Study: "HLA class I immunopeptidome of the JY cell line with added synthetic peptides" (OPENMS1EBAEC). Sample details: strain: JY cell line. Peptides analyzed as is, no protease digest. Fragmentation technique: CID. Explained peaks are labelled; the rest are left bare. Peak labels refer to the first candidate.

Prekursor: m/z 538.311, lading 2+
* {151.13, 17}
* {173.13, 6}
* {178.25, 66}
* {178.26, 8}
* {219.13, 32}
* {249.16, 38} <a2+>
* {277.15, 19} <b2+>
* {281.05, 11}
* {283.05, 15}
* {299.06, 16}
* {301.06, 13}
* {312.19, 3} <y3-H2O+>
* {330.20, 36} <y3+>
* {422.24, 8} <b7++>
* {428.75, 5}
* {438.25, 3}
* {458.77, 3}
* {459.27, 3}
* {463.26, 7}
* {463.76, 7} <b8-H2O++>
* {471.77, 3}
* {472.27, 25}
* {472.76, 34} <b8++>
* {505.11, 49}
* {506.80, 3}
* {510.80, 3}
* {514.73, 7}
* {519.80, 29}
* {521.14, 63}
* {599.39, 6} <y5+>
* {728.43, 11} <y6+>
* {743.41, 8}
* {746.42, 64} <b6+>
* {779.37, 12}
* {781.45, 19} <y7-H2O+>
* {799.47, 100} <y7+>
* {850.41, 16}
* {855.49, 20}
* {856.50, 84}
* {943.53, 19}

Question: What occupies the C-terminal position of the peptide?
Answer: The residue is leucine or isoleucine (L/I).

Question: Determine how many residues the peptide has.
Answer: It has 9 residues.

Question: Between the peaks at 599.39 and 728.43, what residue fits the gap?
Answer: Observed 129.04, residue mass 129.04, matched to glutamate (E).

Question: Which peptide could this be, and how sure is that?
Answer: YLAERIPTL
Probability correct: 0.99